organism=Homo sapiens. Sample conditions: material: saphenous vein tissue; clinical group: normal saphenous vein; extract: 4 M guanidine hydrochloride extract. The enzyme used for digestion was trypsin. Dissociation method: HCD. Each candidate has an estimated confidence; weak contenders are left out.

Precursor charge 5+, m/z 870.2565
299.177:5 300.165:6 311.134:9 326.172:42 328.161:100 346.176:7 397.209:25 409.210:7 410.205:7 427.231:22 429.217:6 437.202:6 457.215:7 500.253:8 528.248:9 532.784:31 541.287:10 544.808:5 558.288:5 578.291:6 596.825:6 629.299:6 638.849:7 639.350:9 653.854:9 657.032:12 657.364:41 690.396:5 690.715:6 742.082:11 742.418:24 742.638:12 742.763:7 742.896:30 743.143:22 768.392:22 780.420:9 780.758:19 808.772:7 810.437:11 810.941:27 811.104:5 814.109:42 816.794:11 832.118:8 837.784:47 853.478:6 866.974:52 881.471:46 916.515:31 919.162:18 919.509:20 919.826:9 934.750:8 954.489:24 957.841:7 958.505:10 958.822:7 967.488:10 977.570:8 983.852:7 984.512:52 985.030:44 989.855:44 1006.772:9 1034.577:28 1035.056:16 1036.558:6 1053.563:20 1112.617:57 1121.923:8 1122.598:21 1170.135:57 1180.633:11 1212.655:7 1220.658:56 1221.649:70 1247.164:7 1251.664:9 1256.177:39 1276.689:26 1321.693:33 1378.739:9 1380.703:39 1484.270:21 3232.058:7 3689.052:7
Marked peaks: y9^2 532.784 | y14^2 810.437 | y15^2 866.974 | y16^2 916.515 | y17^2 985.030 | y17^3 657.032 | y18^2 1034.577 | y20^2 1112.617 | y20^3 742.082 | y21^2 1170.135 | y21^3 780.420 | y22^2 1220.658 | y22^3 814.109 | y23^2 1256.177 | y23^3 837.784 | y24^2 1321.693 | y24^3 881.471 | y25^3 919.162 | y27^2 1484.270 | y27^3 989.855 | y31^3 1121.923 | b3 328.161 | b4 427.231 | b9 984.512 | b10^2 541.287 | b11 1180.633 | b12 1251.664 | b13 1380.703 | b18^2 954.489 | b35^3 1221.649 | y23-H2O^2 1247.164 | b3-NH3 311.134 | b4-NH3 410.205 | a3 300.165 | int EPV 326.172 | int EPVA 397.209 | int PDIM 457.215 | int PDIMA 528.248 | int PDIMAT 629.299 | y20^3 13C 742.418 | y21^3 13C 780.758
Candidate: NNVVSVNKEPVAEPDIMATN[Deamidated]GVVHVITNVLQPPANRPQER (near certain, 99%)
Modifications: deamidation on N20 | Theoretical neutral mass: 4346.2441 Da | Bonds covered: 20 of 39 | Protein match: Transforming growth factor-beta-induced protein ig-h3 (TGFBI, Q15582) | Position in protein: 603-642 | Precursor neutral mass: 4346.246 Da | Order not fixed by the main ion series: N1-V3, S5-E9, P14-D15, G21-V22, T27-Q31, P32-N35, R36-R40